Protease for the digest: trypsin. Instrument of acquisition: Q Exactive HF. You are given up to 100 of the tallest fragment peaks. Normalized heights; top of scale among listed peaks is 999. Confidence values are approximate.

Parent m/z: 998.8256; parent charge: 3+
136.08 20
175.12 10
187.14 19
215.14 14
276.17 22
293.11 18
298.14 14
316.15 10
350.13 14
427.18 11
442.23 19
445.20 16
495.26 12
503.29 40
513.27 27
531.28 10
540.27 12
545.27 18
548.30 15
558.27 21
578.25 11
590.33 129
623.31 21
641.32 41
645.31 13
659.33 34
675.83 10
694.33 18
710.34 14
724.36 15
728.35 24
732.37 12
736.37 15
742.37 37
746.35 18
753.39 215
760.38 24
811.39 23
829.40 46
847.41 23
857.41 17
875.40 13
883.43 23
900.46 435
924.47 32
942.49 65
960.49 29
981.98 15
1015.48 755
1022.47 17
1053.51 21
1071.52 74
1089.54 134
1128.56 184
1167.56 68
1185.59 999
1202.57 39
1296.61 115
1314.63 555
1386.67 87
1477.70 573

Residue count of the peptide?
Residue count: 27.

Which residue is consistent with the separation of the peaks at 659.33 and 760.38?
With a residue mass of 101.05, threonine (T) matches the gap of 101.05.

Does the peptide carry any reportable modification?
No reportable modification.

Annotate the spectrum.
175.12 = y1 +R | 276.17 = y2 +T | 503.29 = y4 +NI | 590.33 = y5 +S | 753.39 = y6 +Y | 900.46 = y7 +F | 1015.48 = y8 +D | 1128.56 = y9 +I | 1185.59 = y10 +G | 1314.63 = y11 +E | 1477.70 = y12 +Y | 215.14 = b2 +TL | 531.28 = b6 | 659.33 = b7 +Q | 760.38 = b8 +T | 847.41 = b9 +S | 960.49 = b10 +I | 1089.54 = b11 +E | 883.43 = y7-NH3 | 1167.56 = y10-H2O | 1296.61 = y11-H2O | 442.23 = b5-H2O | 513.27 = b6-H2O | 641.32 = b7-H2O | 742.37 = b8-H2O | 829.40 = b9-H2O | 942.49 = b10-H2O | 1071.52 = b11-H2O | 1386.67 = b14-H2O | 187.14 = a2 | 293.11 = internal YE | 298.14 = internal LDS-H2O | 316.15 = internal LDS | 350.13 = internal YEG | 136.08 = Imm-Y

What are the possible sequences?
TLSSAAQTSIELDSLYEGIDFYSNITR (0.99)

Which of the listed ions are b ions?
b2, b6, b7, b8, b9, b10 and b11.

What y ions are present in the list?
y1, y2, y4, y5, y6, y7, y8, y9, y10, y11 and y12.

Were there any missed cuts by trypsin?
No missed sites.

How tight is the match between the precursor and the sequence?
Calculation gives m/z 998.8241, hence an error of +1.5 ppm.